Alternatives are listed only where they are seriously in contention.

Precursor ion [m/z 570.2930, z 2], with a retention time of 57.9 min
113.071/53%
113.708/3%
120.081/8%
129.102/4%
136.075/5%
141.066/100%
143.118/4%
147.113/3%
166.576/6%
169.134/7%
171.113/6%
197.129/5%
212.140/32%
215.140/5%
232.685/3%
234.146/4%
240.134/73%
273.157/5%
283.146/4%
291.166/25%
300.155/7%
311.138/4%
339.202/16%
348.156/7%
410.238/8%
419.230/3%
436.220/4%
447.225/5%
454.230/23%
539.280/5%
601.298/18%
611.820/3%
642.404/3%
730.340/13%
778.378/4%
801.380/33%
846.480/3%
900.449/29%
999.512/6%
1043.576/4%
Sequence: [+43.0058]-PVVAEFYGSK
Confidence in the match: 99%
PTMs: carbamylation on the N-terminus; Calculated mass: 1138.5659 Da; Mass error: +4.9 ppm; Bonds covered: 9 of 9; Measured neutral mass: 1138.571 Da
Ion assignments: y1 = 147.113, y2 = 234.146, y3 = 291.166, y4 = 454.230, y5 = 601.298, y6 = 730.340, y7 = 801.380, y8 = 900.449, y9 = 999.512, b1 = 141.066, b2 = 240.134, b3 = 339.202, b4 = 410.238, b5 = 539.280, y1-H2O = 129.102, y3-H2O = 273.157, y4-H2O = 436.220, a1 = 113.071, a2 = 212.140, int(VA-CO) = 143.118, int(VA) = 171.113, int(FY-CO) = 283.146, int(VAE) = 300.155, int(FY) = 311.138, int(AEF) = 348.156, int(VAEF) = 447.225, imm F = 120.081, imm Y = 136.075

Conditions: Sample: Homo sapiens. Sample details: clinical group: histologically normal; time: adult; material: kidney; extract: basic reversed-phase peptide fractionation; method: basic reversed-phase fractionation, LTQ Orbitrap Velos; fraction: 12. The proteins had been digested by trypsin. Ions fragmented via HCD.